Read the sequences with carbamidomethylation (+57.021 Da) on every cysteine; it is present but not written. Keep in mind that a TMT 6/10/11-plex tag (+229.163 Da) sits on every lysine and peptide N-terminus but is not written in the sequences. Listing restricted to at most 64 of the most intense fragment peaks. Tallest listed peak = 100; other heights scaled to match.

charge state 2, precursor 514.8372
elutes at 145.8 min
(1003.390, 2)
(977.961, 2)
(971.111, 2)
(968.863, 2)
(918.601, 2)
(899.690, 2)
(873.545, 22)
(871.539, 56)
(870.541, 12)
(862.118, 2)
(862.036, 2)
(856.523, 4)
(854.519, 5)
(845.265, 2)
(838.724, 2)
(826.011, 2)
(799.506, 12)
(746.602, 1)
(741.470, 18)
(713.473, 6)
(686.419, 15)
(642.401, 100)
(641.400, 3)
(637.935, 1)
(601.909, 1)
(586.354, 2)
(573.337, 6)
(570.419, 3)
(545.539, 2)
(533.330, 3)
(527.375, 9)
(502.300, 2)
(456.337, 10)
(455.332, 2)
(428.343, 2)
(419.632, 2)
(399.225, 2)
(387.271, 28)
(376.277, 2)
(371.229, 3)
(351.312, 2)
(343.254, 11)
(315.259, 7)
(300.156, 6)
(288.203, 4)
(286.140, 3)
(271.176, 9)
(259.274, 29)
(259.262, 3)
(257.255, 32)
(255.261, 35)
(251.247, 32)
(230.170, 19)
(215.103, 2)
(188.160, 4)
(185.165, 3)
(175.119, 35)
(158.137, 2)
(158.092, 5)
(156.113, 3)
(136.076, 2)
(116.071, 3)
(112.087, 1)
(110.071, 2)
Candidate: LLADVLR 99%
PTMs: only the fixed ones; Monoisotopic mass: 1027.6593 Da; Precursor mass error: +0.6 ppm; Share of listed intensity explained: 49%; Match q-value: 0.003; Precursor neutral mass: 1027.660 Da
Identified fragments:
mz,ion
112.087,imm. R-NH3
158.092,y1-NH3
175.119,y1
215.103,internal-DV
230.170,tag ion
271.176,y2-NH3
286.140,internal-ADV
288.203,y2
300.156,internal-LAD
315.259,a1
343.254,b1
387.271,y3
399.225,internal-LADV
428.343,a2
456.337,b2
502.300,y4
527.375,b3
573.337,y5
642.401,b4
686.419,y6
713.473,a5
741.470,b5

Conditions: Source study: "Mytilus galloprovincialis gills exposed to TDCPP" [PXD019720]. Derived from Mytilus galloprovincialis. Recorded for this sample: run type: fraction series; material: gills; mixed conditions: control, solvent control (acetone) and TDCPP 10 µg/L at 7 and 28 days; extract: high pH reversed-phase peptide fraction; fraction: fraction 6. The proteins were cleaved with trypsin. For these measurements the instrument was LTQ Orbitrap Elite.